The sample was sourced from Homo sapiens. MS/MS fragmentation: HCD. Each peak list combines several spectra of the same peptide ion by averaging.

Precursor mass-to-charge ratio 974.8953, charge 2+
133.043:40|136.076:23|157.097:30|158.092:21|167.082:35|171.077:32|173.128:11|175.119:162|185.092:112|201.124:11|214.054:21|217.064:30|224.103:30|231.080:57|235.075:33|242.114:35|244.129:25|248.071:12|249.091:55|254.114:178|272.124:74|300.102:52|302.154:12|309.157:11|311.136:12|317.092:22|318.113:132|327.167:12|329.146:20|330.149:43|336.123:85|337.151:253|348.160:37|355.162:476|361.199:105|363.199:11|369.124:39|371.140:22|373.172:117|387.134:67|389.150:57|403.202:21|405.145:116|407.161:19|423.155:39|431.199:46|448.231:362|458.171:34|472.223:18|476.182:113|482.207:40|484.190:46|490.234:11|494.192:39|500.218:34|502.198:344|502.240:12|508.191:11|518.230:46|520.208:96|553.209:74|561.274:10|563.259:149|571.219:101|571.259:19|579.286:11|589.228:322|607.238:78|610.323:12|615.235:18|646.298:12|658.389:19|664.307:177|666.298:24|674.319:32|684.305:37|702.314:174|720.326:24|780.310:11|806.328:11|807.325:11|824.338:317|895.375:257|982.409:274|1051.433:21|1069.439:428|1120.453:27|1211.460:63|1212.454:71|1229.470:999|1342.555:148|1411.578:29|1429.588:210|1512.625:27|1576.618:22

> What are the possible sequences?
(+42.01)-AASTM(+15.99)SIC(+57.02)SSAC(+57.02)TDSWR
Confidence: almost certain

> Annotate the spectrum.
y1+ 175.119, y2+ 361.199, y3+ 448.231, y4+ 563.259, y5+ 664.307, y6+ 824.338, y7+ 895.375, y8+ 982.409, y9+ 1069.439, y10+ 1229.470, y10++ 615.235, y11+ 1342.555, y12+ 1429.588, y13+ 1576.618, b2+ 185.092, b3+ 272.124, b4+ 373.172, b5+ 520.208, b6+ 607.238, b7+ 720.326, y1-NH3+ 158.092, y5-H2O+ 646.298, y6-H2O+ 806.328, y9-H2O+ 1051.433, y10-H2O+ 1211.460, y10-NH3+ 1212.454, y12-H2O+ 1411.578, y13-CH4SO+ 1512.625, b2-H2O+ 167.082, b3-H2O+ 254.114, b4-H2O+ 355.162, b5-H2O+ 502.198, b6-H2O+ 589.228, b7-H2O+ 702.314, a2+ 157.097, a3+ 244.129, internal SI-CO 173.128, internal SI 201.124, internal M(+15.99)S-H2O 217.064, internal TM(+15.99)-H2O 231.080, internal M(+15.99)S 235.075, internal C(+57.02)S 248.071, internal TM(+15.99) 249.091, internal STM(+15.99)-H2O 318.113, internal M(+15.99)SI-H2O 330.149, internal STM(+15.99) 336.123, internal M(+15.99)SI 348.160, internal DSW-H2O 371.140, internal DSW 389.150, internal ASTM(+15.99) 407.161, internal STM(+15.99)S 423.155, internal M(+15.99)SIC(+57.02) 508.191, imm. C(cam) 133.043, y6-H2O+ 13C 807.325

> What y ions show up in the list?
y1, y2, y3, y4, y5, y6, y7, y8, y9, y10, y11, y12 and y13.